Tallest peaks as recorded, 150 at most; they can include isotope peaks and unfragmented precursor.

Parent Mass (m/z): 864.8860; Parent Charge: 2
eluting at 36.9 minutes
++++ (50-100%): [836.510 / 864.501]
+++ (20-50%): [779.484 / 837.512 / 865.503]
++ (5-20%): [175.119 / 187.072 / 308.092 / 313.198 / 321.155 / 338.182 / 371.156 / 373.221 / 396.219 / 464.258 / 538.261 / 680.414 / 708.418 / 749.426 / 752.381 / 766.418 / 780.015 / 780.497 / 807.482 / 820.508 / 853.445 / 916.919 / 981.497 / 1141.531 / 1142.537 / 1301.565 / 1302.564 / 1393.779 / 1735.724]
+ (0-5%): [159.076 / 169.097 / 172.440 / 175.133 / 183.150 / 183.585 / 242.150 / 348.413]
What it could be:
1. GELQC(cam)C(cam)GATTLAEYR [very strong, 99%]
Modified residues: carbamidomethylation on C5 and carbamidomethylation on C6
Formula: C70H113N21O26S2
Calculated mass: 1727.7607 Da
Error: -1.9 ppm
Backbone bonds with an ion: 8 of 14
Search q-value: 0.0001
Protein: Heat shock protein 78, mitochondrial (MMYC01_203000, A0A175W7R9)
Order not fixed by the main ion series: G1-E2, L3-Q4, G7-A8, T9-L11, A12-E13
Matched peaks: 159.076 a2+ | 175.119 y1+ | 187.072 b2+ | 321.155 y2-NH3+ | 338.182 y2+ | 538.261 y4+ | 853.445 y7+ | 981.497 y9+ | 1141.531 y10+ | 1142.537 y10+ isotope | 1301.565 y11+ | 1302.564 y11+ isotope

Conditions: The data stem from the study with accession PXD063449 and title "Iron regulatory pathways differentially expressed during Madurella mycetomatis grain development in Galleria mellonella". Material from Madurella mycetomatis was analysed. The sample: strain: MM55; material: mycelia; treatment: iron limitation; time: 7 days; medium: iron-deplete yeast nitrogen base with glucose and glutamine, pH 6.5; extract: SDS lysate, FASP tryptic digest. The protease here was trypsin. The spectra come from Q Exactive, and fragmentation was by HCD.